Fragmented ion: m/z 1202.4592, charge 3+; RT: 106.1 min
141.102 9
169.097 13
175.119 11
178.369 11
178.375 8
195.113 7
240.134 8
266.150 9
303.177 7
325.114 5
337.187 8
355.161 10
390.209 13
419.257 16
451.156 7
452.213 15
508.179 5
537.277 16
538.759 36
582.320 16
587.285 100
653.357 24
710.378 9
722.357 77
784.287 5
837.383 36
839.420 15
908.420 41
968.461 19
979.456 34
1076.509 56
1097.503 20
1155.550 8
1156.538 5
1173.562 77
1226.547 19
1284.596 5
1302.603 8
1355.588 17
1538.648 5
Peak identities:
  175.12 y1
  303.18 y3
  390.21 y4
  537.28 y5
  722.36 y7
  837.38 y8
  908.42 y9
  979.46 y10
  1076.51 y11
  538.76 y11++
  1173.56 y12
  587.29 y12++
  1302.60 y13
  419.26 b1
  582.32 b2
  653.36 b3
  710.38 b4
  839.42 b5
  968.46 b6
  1097.50 b7
  1226.55 b8
  1355.59 b9
  1155.55 y12-H2O
  1156.54 y12-NH3
  1284.60 y13-H2O
  1538.65 b12-H3PO4
  141.10 internal PA-CO
  169.10 internal PA
  195.11 internal PP
  240.13 internal PAA
  266.15 internal PPA
  337.19 internal PPAA
  355.16 internal PAAD
  452.21 internal PPAAD
Leading candidate: [TMTpro]-NYAGEEEEEGS[Phospho]GS[Phospho]S[Phospho]EGFEPPAADGQFSGAR
How sure: probable
PTMs: a TMTpro tag on the N-terminus, phosphorylation on S11, phosphorylation on S13 and phosphorylation on S14; Formula: C135[13C]7H209N36[15N]2O66P3; Calculated mass: 3604.3554 Da; Precursor mass error: +0.1 ppm; Source protein: Y-box-binding protein 3 (Ybx3, Q9JKB3); Neutral mass: 3604.356 Da; Stretches of unproven order: G10-F17, G24-Q25, G28-A29

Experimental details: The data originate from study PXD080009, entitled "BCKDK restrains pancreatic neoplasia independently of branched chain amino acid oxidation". Taxon: Mus musculus. Conditions of this sample: material: pancreas tissue; extract: phosphopeptide enrichment (Fe-NTA). Cleaved with trypsin. How were the spectra acquired? On Orbitrap Fusion Lumos, using HCD.